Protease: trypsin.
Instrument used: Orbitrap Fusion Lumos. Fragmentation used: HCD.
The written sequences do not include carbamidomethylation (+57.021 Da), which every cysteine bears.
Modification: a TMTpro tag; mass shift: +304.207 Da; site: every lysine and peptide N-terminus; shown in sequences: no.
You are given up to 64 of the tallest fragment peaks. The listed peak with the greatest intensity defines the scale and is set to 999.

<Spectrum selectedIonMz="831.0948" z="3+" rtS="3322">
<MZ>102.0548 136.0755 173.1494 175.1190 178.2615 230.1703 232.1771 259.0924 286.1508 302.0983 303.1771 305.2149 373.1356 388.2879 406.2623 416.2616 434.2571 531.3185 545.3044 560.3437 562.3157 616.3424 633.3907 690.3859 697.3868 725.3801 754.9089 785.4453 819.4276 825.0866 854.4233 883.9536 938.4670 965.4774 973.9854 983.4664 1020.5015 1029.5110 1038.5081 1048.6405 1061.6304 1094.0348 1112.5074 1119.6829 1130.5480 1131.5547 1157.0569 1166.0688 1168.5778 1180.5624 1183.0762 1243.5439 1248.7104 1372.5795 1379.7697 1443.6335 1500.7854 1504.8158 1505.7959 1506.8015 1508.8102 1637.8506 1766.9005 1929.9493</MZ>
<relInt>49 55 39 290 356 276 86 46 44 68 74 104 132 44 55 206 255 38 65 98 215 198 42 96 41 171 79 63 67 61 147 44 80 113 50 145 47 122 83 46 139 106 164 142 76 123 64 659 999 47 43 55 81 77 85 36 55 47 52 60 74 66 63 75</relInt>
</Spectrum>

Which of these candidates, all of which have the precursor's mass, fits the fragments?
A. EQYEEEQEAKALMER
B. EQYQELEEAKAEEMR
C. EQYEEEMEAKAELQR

The peptide is EQYEEEMEAKAELQR (C). Ion matches (b and y): 18 for A, 9 for B and 32 for C.

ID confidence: very high
Ion assignments: immonium E at 102.0548; immonium Y at 136.0755; y1+ at 175.1190; int EE at 259.0924; y2-NH3+ at 286.1508; y2+ at 303.1771; intact tag at 305.2149; a1+ at 406.2623; y3+ at 416.2616; b1+ at 434.2571; y4+ at 545.3044; y7++ at 560.3437; b2+ at 562.3157; y5+ at 616.3424; int EAK at 633.3907; y9++ at 690.3859; a3+ at 697.3868; b3+ at 725.3801; y10++ at 754.9089; y11++ at 819.4276; precursor-H2O+++ at 825.0866; b4+ at 854.4233; y12++ at 883.9536; b10++ at 938.4670; y13++ at 965.4774; b11++ at 973.9854; b5+ at 983.4664; y14-H2O++ at 1020.5015; y14++ at 1029.5110; b12++ at 1038.5081; y6+ at 1048.6405; b6+ at 1112.5074; y7+ at 1119.6829; b7+ at 1243.5439; y8+ at 1248.7104; b8+ at 1372.5795; y9+ at 1379.7697; b9+ at 1443.6335; y10+ at 1508.8102; y11+ at 1637.8506; y12+ at 1766.9005; y13+ at 1929.9493